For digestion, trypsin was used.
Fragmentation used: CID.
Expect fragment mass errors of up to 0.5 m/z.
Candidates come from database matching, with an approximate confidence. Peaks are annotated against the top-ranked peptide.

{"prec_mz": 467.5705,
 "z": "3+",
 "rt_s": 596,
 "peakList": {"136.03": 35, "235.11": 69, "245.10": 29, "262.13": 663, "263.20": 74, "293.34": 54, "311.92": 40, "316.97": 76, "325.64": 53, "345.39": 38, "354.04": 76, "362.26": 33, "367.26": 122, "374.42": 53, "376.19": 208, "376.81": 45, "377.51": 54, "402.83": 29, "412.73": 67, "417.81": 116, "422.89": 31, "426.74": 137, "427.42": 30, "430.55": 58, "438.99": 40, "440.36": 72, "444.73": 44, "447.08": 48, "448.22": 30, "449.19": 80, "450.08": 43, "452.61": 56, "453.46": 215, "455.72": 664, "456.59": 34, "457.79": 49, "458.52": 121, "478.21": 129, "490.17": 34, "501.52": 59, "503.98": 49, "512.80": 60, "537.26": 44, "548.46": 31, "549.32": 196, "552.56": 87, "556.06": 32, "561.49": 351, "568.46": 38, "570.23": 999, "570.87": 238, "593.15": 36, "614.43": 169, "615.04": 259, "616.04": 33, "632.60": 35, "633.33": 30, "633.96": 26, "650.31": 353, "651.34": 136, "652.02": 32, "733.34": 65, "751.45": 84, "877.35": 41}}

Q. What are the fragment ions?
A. Y immonium (136.03) | y2 (262.13) | b6-H2O^2+ or y7-H2O^2+ (367.26) | y7^2+ or b6^2+ (376.19) | b7-H2O^2+ (417.81) | b7^2+ (426.74) | b8-H2O^2+ (453.46) | y4 (478.21) | b9^2+ (512.80) | b4 (537.26) | y5 (549.32) | b10-H2O^2+ or y10-NH3^2+ (561.49) | b10^2+ or y10^2+ (570.23) | y6 (650.31) | b6 or y7 (751.45)

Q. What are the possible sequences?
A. VYHHITTATDSR
ID confidence: firm, 99%

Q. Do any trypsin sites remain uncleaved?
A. The peptide contains none.

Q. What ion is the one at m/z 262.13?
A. The ion y2 accounts for m/z 262.13: the last 2 residues (SR), charge 1+.